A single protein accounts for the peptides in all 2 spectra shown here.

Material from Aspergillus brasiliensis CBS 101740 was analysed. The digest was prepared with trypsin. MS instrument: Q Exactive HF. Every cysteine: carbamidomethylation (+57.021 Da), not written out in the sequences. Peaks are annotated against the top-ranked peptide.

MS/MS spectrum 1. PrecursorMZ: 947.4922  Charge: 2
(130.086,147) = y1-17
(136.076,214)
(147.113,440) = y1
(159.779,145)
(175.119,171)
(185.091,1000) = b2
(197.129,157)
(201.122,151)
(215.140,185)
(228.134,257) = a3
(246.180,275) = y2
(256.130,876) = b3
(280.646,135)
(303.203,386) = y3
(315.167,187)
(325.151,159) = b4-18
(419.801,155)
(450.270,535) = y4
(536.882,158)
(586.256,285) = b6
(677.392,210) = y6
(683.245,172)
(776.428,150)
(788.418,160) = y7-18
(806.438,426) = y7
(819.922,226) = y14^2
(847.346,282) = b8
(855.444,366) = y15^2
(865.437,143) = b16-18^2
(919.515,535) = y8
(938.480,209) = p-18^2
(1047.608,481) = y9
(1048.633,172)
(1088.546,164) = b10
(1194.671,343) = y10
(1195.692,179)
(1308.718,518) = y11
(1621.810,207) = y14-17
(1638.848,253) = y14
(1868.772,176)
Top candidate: [Acetyl]-AAASNENFKLENLFGVK - confident

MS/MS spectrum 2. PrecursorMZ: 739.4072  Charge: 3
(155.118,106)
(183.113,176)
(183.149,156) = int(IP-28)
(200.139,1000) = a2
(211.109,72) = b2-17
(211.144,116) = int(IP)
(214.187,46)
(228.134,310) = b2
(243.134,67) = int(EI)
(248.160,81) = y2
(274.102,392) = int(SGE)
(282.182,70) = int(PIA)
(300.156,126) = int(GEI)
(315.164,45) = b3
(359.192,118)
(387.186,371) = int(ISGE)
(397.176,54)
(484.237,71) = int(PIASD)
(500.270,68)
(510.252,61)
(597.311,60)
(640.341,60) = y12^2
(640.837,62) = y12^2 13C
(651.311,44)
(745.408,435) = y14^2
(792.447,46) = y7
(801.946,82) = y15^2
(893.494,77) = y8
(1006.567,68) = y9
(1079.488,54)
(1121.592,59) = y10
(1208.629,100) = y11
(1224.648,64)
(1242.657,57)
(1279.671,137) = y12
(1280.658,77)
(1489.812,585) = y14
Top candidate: NISGEIIPIASDITSKESITK - confident

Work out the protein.
Uncharacterized protein (ASPBRDRAFT_137436, A0A1L9U4Y3).

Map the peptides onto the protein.
AAASNENFKLENLFGVK (2-18), NISGEIIPIASDITSKESITK (66-86).

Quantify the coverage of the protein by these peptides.
13% (38 of 294 residues).